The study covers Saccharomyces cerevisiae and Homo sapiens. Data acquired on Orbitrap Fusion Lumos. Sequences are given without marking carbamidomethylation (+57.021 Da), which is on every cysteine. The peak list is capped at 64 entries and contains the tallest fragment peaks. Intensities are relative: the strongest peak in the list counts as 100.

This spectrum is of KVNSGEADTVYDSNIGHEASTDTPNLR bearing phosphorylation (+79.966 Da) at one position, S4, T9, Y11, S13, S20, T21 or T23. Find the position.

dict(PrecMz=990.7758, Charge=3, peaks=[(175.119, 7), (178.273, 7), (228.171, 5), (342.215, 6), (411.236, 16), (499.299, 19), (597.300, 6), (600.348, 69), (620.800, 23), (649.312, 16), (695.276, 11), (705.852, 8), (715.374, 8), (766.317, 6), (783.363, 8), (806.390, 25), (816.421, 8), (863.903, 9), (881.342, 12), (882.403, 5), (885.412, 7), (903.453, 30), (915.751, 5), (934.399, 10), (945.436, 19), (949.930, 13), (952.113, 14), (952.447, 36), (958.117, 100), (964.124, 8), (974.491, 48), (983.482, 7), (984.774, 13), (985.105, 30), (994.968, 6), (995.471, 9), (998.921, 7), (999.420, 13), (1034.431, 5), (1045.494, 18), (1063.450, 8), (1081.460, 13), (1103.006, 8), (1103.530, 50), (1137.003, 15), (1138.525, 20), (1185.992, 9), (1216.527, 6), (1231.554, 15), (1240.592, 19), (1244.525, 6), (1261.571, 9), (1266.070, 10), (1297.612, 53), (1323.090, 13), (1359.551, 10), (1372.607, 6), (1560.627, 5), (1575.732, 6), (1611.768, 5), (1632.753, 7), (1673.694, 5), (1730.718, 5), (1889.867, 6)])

Placement on S4 fits y19²⁺ at 1045.494, y21²⁺ at 1138.525 and y23²⁺ at 1231.554; placement on T9 does not. Judged by y17²⁺ at 945.436, y19²⁺ at 1045.494 and y21²⁺ at 1138.525, the fit is to S4 and not to Y11. Ion(s) y15²⁺ at 806.390, y17²⁺ at 945.436 and y21²⁺ at 1138.525: match for S4, no match for S13. The location is S4: KVNS[+79.9663]GEADTVYDSNIGHEASTDTPNLR.

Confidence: 0.99
Peaks accounted for: {"175.119": "y1", "228.171": "b2", "342.215": "b3", "411.236": "b4-H3PO4", "499.299": "y4", "597.300": "b6-H3PO4", "600.348": "y5", "620.800": "y11²⁺", "649.312": "y12²⁺", "695.276": "b6", "705.852": "y13²⁺", "715.374": "y6", "766.317": "b7", "783.363": "b8-H3PO4", "806.390": "y15²⁺", "816.421": "y7", "863.903": "y16²⁺", "881.342": "b8", "903.453": "y8", "934.399": "b17²⁺", "945.436": "y17²⁺", "949.930": "b18-H3PO4²⁺", "958.117": "parent-H3PO4³⁺", "974.491": "y9", "983.482": "b10-H3PO4", "984.774": "parent-H2O³⁺", "985.105": "parent-NH3³⁺", "994.968": "y18²⁺", "995.471": "y18²⁺+i", "998.921": "b18²⁺", "999.420": "b18²⁺+i", "1034.431": "b19²⁺", "1045.494": "y19²⁺", "1063.450": "b10-H2O", "1081.460": "b10", "1103.006": "y20²⁺", "1103.530": "y10", "1137.003": "b22-H3PO4²⁺", "1138.525": "y21²⁺", "1185.992": "b22²⁺", "1216.527": "a11", "1231.554": "y23²⁺", "1240.592": "y11", "1244.525": "b11", "1261.571": "b12-H3PO4", "1266.070": "y24-H3PO4²⁺", "1297.612": "y12", "1323.090": "y25-H3PO4²⁺", "1359.551": "b12", "1560.627": "b14", "1575.732": "b15-H3PO4", "1611.768": "y15", "1632.753": "b16-H3PO4", "1673.694": "b15", "1730.718": "b16", "1889.867": "y17"}